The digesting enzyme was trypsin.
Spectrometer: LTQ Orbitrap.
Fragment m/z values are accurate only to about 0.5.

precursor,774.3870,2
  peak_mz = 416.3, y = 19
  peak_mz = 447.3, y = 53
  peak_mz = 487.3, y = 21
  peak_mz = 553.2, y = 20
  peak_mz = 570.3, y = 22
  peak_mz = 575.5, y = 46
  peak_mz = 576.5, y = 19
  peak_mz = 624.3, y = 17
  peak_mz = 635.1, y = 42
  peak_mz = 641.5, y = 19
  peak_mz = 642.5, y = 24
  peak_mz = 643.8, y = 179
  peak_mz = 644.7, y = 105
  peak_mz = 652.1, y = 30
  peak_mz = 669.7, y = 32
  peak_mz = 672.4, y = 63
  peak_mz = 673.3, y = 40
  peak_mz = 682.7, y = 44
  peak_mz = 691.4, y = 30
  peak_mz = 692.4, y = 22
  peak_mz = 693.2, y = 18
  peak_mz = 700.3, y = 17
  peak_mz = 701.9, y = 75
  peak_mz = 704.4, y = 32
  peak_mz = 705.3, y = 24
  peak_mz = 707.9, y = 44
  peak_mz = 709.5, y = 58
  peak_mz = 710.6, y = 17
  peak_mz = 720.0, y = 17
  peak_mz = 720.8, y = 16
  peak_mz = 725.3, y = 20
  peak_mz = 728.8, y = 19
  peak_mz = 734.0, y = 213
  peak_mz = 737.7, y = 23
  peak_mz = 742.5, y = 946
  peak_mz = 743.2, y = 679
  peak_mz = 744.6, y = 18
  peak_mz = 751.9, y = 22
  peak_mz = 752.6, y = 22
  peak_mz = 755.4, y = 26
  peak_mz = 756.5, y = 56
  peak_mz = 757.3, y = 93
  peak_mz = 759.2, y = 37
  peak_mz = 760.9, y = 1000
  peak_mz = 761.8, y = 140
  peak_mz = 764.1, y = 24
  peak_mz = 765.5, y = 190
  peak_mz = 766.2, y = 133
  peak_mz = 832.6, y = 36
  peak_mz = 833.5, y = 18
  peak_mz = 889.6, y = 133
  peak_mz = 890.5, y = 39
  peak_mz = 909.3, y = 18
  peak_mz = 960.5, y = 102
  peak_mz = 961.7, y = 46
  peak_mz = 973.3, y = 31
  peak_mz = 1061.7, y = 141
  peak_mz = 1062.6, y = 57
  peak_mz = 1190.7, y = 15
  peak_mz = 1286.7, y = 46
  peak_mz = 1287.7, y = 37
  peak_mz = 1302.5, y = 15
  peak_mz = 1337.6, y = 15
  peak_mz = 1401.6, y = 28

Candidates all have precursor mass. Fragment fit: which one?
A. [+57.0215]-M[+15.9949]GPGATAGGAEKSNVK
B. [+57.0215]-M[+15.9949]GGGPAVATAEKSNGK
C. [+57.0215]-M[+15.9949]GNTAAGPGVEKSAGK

[+57.0215]-M[+15.9949]GPGATAGGAEKSNVK, option A.

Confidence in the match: probable
Peak assignments: 765.5 [parent-H2O++], 643.8 [y14++], 1061.7 [y11], 889.6 [y9], 960.5 [y10], 757.3 [y7-H2O], 672.4 [y15++], 1062.6 [y11 M+1], 447.3 [y4], 961.7 [y10 M+1], 575.5 [y5], 1286.7 [y14], 890.5 [y9 M+1], 1287.7 [y14 M+1], 832.6 [y8], 704.4 [y6], 973.3 [b11], 1401.6 [b15], 755.4 [b9-H2O], 570.3 [b6-H2O], 487.3 [b5], 576.5 [y5 M+1], 833.5 [y8 M+1]